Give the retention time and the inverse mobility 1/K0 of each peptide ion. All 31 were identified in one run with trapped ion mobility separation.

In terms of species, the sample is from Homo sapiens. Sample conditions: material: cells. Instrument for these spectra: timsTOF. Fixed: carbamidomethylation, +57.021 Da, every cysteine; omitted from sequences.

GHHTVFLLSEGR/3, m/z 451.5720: 26.7 min, 1/K0 0.774
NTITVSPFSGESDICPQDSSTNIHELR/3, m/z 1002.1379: 52.7 min, 1/K0 1.040
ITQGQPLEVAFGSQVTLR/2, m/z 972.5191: 63.8 min, 1/K0 1.195
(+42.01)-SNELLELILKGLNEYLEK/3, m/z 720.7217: 85.8 min, 1/K0 1.000
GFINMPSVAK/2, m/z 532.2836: 47.5 min, 1/K0 0.868
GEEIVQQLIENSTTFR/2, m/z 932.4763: 77.6 min, 1/K0 1.136
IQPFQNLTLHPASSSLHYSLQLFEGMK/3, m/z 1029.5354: 77.6 min, 1/K0 1.111
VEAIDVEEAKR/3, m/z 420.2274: 17.6 min, 1/K0 0.769
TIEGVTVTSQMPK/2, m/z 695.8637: 35.7 min, 1/K0 0.993
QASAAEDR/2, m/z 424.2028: 0.2 min, 1/K0 0.776
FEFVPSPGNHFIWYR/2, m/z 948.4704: 69.6 min, 1/K0 1.157
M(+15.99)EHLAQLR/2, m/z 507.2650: 11.3 min, 1/K0 0.885
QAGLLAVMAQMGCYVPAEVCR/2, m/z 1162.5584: 84.6 min, 1/K0 1.288
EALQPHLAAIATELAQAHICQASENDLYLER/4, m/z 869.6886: 76.7 min, 1/K0 1.058
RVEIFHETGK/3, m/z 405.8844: 12.9 min, 1/K0 0.770
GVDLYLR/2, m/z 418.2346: 38.1 min, 1/K0 0.797
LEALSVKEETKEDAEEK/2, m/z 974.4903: 17.0 min, 1/K0 1.192
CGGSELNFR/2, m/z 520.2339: 22.9 min, 1/K0 0.847
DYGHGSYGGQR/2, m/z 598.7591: 7.4 min, 1/K0 0.915
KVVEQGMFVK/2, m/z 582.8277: 21.1 min, 1/K0 0.915
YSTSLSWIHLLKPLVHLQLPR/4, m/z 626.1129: 79.7 min, 1/K0 0.974
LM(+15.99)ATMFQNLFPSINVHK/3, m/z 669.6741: 75.8 min, 1/K0 0.920
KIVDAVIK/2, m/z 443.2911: 18.8 min, 1/K0 0.814
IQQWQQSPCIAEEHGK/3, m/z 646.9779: 24.5 min, 1/K0 0.896
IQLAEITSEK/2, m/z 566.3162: 36.7 min, 1/K0 0.925
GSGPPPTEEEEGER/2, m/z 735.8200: 8.3 min, 1/K0 0.982
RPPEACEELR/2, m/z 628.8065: 10.1 min, 1/K0 0.945
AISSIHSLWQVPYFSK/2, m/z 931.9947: 68.7 min, 1/K0 1.167
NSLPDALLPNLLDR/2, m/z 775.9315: 79.2 min, 1/K0 1.060
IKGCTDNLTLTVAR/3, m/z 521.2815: 30.2 min, 1/K0 0.820
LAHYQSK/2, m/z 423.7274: 6.5 min, 1/K0 0.805